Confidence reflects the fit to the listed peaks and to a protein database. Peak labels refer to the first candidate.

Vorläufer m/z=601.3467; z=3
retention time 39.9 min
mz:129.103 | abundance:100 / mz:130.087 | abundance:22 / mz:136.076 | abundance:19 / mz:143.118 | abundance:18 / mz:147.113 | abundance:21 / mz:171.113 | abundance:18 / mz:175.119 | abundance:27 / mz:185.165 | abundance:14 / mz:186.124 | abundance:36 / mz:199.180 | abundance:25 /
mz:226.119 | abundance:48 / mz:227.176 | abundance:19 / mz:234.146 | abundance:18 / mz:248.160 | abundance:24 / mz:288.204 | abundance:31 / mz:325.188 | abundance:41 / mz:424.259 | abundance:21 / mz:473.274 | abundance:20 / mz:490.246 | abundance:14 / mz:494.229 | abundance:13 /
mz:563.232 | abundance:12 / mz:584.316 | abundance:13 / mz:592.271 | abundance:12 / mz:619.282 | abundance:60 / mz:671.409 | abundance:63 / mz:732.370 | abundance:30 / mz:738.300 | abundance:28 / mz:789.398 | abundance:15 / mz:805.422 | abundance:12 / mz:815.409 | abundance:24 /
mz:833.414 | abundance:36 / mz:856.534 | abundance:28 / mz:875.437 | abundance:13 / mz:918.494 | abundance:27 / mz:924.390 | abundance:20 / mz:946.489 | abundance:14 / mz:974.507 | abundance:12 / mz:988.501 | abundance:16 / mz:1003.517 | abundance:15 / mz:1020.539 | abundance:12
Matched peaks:
- 147.113: y(1)
- 248.160: y(2)
- 671.409: y(6)
- 856.534: y(8)
- 490.246: b(4)
- 619.282: b(5)
- 732.370: b(6)
- 833.414: b(7)
- 946.489: b(8)
- 1003.517: b(9)
- 129.103: y(1)-H2O
- 130.087: y(1)-NH3
- 815.409: b(7)-H2O
- 805.422: a(7)
- 325.188: internal PQV
Candidates: {"REGFELTIGKPQVVTK": "99%"}
Modified residues: none
Error: +4.7 ppm
Matched intensity: 50%
Bond coverage: 9 of 15
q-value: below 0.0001
Protein: Large ribosomal subunit assembly factor BipA (typA, A0ABY6IB10)
Residues whose order the peaks leave open: R1-F4, P11-V14

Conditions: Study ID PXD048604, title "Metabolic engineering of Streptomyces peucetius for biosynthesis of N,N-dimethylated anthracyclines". The sample was prepared from Streptomyces peucetius subsp. caesius. Digestion enzyme: trypsin. Fragmentation: HCD; instrument: Q Exactive HF.